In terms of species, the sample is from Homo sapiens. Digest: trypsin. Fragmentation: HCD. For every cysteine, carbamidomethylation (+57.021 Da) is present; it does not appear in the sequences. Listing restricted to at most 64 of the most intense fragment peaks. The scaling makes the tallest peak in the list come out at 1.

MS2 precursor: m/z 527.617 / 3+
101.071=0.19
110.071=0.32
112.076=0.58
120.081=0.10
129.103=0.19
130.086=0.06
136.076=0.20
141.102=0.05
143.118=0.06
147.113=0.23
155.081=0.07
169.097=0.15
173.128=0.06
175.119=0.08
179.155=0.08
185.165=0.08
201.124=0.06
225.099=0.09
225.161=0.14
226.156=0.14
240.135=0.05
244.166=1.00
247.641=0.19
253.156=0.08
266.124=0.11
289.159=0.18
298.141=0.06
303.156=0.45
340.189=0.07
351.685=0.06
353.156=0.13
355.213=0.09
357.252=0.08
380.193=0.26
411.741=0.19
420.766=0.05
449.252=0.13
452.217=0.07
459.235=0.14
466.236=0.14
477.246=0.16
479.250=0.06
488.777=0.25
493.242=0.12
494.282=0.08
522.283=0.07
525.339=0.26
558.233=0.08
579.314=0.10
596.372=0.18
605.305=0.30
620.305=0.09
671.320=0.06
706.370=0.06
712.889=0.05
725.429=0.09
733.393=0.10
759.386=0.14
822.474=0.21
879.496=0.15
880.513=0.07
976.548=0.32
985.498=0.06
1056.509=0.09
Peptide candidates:
1) [Acetyl]-PLSHQPGPEAPALPK | 99%
Modifications: acetylation on the N-terminus | Elemental formula: C72H113N19O21 | Share of listed intensity explained: 79% | Cleavages seen: 12 of 14 | Order not fixed by the main ion series: P1-L2, P11-A12
Marked peaks: {"101.071": "immonium Q", "110.071": "immonium H", "112.076": "a1", "129.103": "y1-H2O", "130.086": "y1-NH3", "141.102": "int(AP-CO)", "147.113": "y1", "155.081": "int(PG)", "169.097": "int(AP)", "173.128": "int(LS-CO)", "201.124": "int(LS)", "225.099": "int(SH)", "225.161": "a2", "226.156": "y2-H2O", "240.135": "int(APA)", "244.166": "y2", "253.156": "b2", "266.124": "int(HQ)", "298.141": "int(PEA)", "303.156": "b5 2+", "340.189": "b3", "351.685": "b6 2+", "353.156": "int(SHQ)", "357.252": "y3", "380.193": "b7 2+", "411.741": "y8 2+", "449.252": "a4", "452.217": "int(PGPEA)", "459.235": "b4-H2O", "477.246": "b4", "488.777": "y10 2+", "493.242": "b9 2+", "525.339": "y5", "579.314": "int(PEAPAL)", "596.372": "y6", "605.305": "b5", "712.889": "y14-NH3 2+", "725.429": "y7", "759.386": "b7", "822.474": "y8", "879.496": "y9", "976.548": "y10", "1056.509": "b10"}